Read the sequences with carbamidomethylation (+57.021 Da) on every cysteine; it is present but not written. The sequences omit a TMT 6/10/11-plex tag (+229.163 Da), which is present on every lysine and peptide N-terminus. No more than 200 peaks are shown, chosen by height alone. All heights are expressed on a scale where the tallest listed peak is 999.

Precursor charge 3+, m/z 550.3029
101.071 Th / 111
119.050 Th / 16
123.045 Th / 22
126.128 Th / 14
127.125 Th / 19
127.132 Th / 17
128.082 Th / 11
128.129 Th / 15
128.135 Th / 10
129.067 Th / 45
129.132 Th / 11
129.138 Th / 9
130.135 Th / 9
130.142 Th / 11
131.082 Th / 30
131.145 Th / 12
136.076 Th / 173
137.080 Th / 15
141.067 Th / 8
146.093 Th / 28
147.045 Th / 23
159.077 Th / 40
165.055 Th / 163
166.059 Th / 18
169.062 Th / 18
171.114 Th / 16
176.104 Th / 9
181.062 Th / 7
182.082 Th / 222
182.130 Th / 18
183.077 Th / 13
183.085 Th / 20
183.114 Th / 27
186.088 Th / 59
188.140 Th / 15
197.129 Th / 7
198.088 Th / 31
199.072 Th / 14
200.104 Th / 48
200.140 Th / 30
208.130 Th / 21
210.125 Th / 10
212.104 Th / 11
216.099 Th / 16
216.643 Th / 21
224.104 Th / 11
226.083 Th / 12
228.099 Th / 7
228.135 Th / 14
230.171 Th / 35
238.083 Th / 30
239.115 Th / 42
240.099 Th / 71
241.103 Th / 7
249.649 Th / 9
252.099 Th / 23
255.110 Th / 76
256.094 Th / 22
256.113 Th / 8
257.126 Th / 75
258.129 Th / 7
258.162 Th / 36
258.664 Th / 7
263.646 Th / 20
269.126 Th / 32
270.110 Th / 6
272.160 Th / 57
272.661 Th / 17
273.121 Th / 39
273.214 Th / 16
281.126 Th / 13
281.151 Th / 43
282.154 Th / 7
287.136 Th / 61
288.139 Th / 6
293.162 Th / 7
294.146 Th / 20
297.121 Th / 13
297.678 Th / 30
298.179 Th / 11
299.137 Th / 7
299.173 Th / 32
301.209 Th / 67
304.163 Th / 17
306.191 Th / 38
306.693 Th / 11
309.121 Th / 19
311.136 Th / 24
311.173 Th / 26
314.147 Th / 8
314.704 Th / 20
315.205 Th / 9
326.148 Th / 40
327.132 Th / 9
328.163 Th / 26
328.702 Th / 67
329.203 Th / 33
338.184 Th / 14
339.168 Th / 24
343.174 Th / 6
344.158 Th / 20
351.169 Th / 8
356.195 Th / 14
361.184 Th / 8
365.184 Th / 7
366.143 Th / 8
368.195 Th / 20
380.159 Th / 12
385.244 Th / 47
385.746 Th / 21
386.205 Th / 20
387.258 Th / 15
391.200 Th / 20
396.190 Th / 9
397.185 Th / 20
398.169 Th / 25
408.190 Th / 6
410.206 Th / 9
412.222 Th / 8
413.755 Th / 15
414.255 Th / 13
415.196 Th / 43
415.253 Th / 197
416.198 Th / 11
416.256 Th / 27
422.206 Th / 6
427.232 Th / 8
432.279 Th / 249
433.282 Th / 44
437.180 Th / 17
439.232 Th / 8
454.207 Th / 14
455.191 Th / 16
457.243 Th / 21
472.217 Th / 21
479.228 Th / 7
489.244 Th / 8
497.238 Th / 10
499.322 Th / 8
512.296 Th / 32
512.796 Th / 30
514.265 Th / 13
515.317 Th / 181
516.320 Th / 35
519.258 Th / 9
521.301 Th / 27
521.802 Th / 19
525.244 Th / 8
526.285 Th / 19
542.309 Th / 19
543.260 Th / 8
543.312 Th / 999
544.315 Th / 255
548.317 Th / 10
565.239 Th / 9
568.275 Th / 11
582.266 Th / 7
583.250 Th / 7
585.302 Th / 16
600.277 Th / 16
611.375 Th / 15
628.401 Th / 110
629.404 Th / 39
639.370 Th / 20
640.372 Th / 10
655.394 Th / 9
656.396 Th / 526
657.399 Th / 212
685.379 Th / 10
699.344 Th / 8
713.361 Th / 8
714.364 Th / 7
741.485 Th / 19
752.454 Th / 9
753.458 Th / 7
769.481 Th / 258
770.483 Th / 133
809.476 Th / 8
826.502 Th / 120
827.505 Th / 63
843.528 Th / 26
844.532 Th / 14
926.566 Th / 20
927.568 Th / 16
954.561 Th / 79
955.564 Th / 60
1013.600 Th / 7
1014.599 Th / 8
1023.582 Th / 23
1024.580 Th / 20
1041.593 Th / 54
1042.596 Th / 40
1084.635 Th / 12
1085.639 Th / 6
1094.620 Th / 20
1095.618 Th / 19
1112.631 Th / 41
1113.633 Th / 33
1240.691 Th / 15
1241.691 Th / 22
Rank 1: ANQILGQSAQQVY
Est. probability: 0.99
Modified residues: only the fixed ones; Calculated monoisotopic mass: 1647.8783 Da; Precursor mass error: +5.2 ppm; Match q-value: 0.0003; Observed mass: 1647.887 Da; Peptide ends: one end was not made by the enzyme
Labelled peaks: 101.07 (imm(Q)), 126.13 (reporter ion), 127.13 (reporter ion), 127.13 (reporter ion), 128.13 (reporter ion), 128.14 (reporter ion), 129.13 (reporter ion), 129.14 (reporter ion), 130.14 (reporter ion), 130.14 (reporter ion), 131.08 (internal-SA-28), 131.15 (reporter ion), 136.08 (imm(Y)), 137.08 (imm(Y) 13C), 141.07 (internal-SA-18), 159.08 (internal-SA), 171.11 (internal-LG), 182.08 (y1), 183.09 (y1 13C), 186.09 (internal-GQ), 198.09 (internal-QS-18), 200.10 (internal-AQ), 200.14 (internal-QV-28), 216.10 (internal-QS), 228.14 (internal-QV), 230.17 (whole tag), 255.11 (internal-GQS-18), 256.11 (internal-GQS-18 13C), 257.13 (internal-QQ), 258.13 (internal-QQ 13C), 269.13 (internal-QSA-18), 273.12 (internal-GQS), 273.21 (a1), 281.15 (y2), 282.15 (y2 13C), 287.14 (internal-QSA), 288.14 (internal-QSA 13C), 299.17 (internal-LGQ), 301.21 (b1), 328.16 (internal-AQQ), 344.16 (internal-GQSA), 356.20 (internal-NQI), 386.21 (internal-LGQS), 387.26 (a2), 391.20 (y3-18), 412.22 (y11^3), 415.20 (internal-QSAQ), 415.25 (b2), 416.20 (internal-QSAQ 13C), 416.26 (b2 13C), 427.23 (internal-AQQV), 515.32 (a3), 516.32 (a3 13C), 519.26 (y4-18), 526.29 (b3-17), 543.31 (b3), 544.32 (b3 13C), 628.40 (a4), 629.40 (a4 13C), 639.37 (b4-17), 640.37 (b4-17 13C), 656.40 (b4), 657.40 (b4 13C), 741.49 (a5), 752.45 (b5-17), 753.46 (b5-17 13C), 769.48 (b5), 770.48 (b5 13C), 809.48 (b6-17), 826.50 (b6), 827.51 (b6 13C), 926.57 (a7), 927.57 (a7 13C), 954.56 (b7), 955.56 (b7 13C), 1013.60 (a8), 1014.60 (a8 13C), 1023.58 (b8-18), 1024.58 (b8-18 13C), 1041.59 (b8), 1042.60 (b8 13C), 1084.64 (a9), 1085.64 (a9 13C), 1094.62 (b9-18), 1095.62 (b9-18 13C), 1112.63 (b9), 1113.63 (b9 13C), 1240.69 (b10), 1241.69 (b10 13C)

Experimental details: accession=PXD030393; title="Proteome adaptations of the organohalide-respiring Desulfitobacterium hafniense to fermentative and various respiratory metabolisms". The material is from Desulfitobacterium hafniense DCB-2. Protein digestion was performed with trypsin. Acquisition details: instrument Orbitrap Fusion Lumos, fragmentation HCD.